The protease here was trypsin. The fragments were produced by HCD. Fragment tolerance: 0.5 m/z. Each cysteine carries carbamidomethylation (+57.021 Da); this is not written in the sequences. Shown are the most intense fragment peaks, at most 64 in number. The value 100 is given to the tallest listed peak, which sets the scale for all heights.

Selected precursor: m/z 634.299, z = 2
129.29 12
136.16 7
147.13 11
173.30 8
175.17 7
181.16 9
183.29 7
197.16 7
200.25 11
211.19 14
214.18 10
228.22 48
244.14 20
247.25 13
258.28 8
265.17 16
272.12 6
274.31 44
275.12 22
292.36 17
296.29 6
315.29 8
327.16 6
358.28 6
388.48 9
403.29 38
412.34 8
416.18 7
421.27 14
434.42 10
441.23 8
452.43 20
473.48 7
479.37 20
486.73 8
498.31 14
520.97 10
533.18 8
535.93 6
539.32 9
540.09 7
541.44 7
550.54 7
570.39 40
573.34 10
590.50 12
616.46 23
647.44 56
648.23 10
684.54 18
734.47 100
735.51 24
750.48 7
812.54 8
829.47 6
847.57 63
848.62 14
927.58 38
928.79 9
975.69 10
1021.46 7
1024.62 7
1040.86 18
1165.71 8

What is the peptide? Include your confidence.
EYQLSGGGSDVR (99%)

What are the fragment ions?
136.16 -> immonium Y; 175.17 -> y1; 265.17 -> a2; 274.31 -> y2; 315.29 -> y7-18^2+; 403.29 -> b3-18; 421.27 -> b3; 479.37 -> y10-18^2+; 573.34 -> y6-17; 590.50 -> y6; 647.44 -> y7; 734.47 -> y8; 829.47 -> y9-18; 847.57 -> y9; 848.62 -> y9 iso1; 975.69 -> y10

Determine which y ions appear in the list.
y1, y2, y6, y7, y8, y9 and y10.

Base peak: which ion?
What appears at m/z 734.47 is y8, namely the last 8 residues (SGGGSDVR), charge 1+.

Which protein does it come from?
PsbP C-terminal domain-containing protein (DR_1320, Q9RUR2), residues 124 to 135.